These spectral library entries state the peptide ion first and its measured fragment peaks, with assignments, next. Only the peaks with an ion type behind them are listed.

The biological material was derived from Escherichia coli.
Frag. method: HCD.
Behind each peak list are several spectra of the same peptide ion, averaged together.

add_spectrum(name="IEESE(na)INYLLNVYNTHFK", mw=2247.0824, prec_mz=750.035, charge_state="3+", msms={1113.533: (113, "b9"), 1022.525: (92, "y8"), 1000.441: (98, "b8"), 972.429: (199, "a8"), 837.370: (108, "b7"), 809.396: (212, "y6"), 431.244: (149, "y3"), 294.182: (283, "y2"), 285.137: (133, "internal HF"), 259.095: (105, "internal EE"), 243.134: (485, "b2"), 231.098: (111, "internal EE-CO"), 217.082: (168, "internal ES"), 215.139: (1000, "a2"), 214.121: (94, "internal NV"), 199.073: (144, "internal ES-H2O"), 186.126: (89, "internal NV-CO"), 147.113: (312, "y1"), 136.076: (513, "Imm-Y"), 130.087: (136, "y1-NH3"), 129.102: (254, "y1-H2O"), 120.081: (295, "Imm-F"), 110.071: (866, "Imm-H"), 102.055: (311, "Imm-E")})
Posterior probability: 99%

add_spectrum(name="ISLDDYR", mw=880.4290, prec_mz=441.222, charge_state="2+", msms={768.352: (16, "y6"), 681.318: (17, "y5"), 568.236: (19, "y4"), 453.209: (37, "y3"), 338.182: (219, "y2"), 201.123: (74, "b2"), 175.119: (42, "y1"), 173.128: (111, "a2"), 136.076: (19, "Imm-Y"), 86.097: (1000, "Imm-L/I")})
Posterior probability: 99%

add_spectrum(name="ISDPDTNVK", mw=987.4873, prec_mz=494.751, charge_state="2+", msms={875.410: (252, "y8"), 788.381: (142, "y7"), 673.351: (467, "y6"), 576.301: (37, "y5"), 527.246: (47, "internal PDTNV"), 461.272: (79, "y4"), 428.177: (41, "internal PDTN"), 337.179: (90, "y6^2"), 298.140: (38, "b3-H2O"), 246.180: (34, "y2"), 229.154: (34, "y2-NH3"), 201.123: (249, "b2"), 173.128: (1000, "a2")})
Posterior probability: 99%